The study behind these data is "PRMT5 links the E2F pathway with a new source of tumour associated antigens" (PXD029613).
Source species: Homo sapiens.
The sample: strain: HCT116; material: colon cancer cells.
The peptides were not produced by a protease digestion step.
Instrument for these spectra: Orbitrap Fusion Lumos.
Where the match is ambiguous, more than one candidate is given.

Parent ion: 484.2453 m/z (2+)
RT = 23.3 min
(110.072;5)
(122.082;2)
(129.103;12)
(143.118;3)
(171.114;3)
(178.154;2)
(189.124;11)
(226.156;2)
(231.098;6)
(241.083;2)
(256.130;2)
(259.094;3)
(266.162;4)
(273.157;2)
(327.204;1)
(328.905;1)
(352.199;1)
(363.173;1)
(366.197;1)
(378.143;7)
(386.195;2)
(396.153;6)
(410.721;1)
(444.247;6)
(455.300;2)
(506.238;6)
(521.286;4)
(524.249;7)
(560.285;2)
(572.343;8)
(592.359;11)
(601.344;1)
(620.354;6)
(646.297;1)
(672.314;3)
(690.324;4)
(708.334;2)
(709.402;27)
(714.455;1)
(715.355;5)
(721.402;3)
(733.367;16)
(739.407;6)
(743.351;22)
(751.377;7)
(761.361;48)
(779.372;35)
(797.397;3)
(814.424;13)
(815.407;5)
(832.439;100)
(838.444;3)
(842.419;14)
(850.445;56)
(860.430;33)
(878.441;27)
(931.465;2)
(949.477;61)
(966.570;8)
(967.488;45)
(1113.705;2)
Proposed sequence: EEHKPSAVA
Posterior probability: 99%
Other candidates: -
PTMs: none | Chemical formula: C41H66N12O15 | Mass error: -1.0 ppm | Intensity explained: 52% | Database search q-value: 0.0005 | Protein match: Protocadherin Fat 1 (FAT1, Q14517) | Position in protein: 2055-2063 | Organism: Homo sapiens | Observed mass: 966.476 Da | Stretches of unproven order: P5-S6
Labelled peaks:
imm. H: 110.072
y2-18: 171.114
y2: 189.124
a2: 231.098
b2-18: 241.083
internal-PSA: 256.130
b2: 259.094
b3-18: 378.143
b3: 396.153
y8-18^2: 410.721
y5: 444.247
b4-18: 506.238
b4: 524.249
y6: 572.343
b6-18: 690.324
b6: 708.334
y7: 709.402
a7: 751.377
b7-18: 761.361
b7: 779.372
y8: 838.444
a8: 850.445
b8-18: 860.430
b8: 878.441
p: 967.488